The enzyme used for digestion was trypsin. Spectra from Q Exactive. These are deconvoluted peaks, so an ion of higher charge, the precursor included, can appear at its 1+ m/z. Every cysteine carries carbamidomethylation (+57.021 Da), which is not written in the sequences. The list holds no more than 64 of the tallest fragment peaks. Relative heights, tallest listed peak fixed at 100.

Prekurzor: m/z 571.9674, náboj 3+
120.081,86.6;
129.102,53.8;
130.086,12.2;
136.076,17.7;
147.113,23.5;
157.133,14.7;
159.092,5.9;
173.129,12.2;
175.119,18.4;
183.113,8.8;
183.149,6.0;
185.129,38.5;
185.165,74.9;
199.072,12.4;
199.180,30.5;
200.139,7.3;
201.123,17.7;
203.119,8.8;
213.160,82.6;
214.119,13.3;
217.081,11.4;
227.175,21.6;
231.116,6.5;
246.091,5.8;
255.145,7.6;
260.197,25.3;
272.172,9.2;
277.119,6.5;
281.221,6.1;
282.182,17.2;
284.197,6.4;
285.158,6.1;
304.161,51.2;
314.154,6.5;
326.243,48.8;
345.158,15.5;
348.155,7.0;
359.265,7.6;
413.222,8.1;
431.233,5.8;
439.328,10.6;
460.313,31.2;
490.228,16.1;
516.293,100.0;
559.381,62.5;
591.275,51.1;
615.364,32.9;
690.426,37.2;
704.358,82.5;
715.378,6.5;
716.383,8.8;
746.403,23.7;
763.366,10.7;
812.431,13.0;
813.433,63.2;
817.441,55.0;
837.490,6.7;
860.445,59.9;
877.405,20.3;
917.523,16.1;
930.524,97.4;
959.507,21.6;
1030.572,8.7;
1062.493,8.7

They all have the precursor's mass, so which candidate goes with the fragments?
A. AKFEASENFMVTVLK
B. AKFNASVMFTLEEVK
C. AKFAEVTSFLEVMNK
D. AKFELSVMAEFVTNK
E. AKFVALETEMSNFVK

Answer: A
For the b and y ions, the match counts are 10 for A, 2 for B, 2 for C, 2 for D and 2 for E.

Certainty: firm
Peak labels: Imm-F (120.081); y5 (559.381); y1-H2O (129.102); y6 (690.426); y4 (460.313); y2 (260.197); y1 (147.113); b8 (877.405); y1-NH3 (130.086); b7 (763.366); b2-NH3 (183.113); y3 (359.265); b2 (200.139); internal-FEA (348.155); y7 (837.490); internal-MVTV (431.233)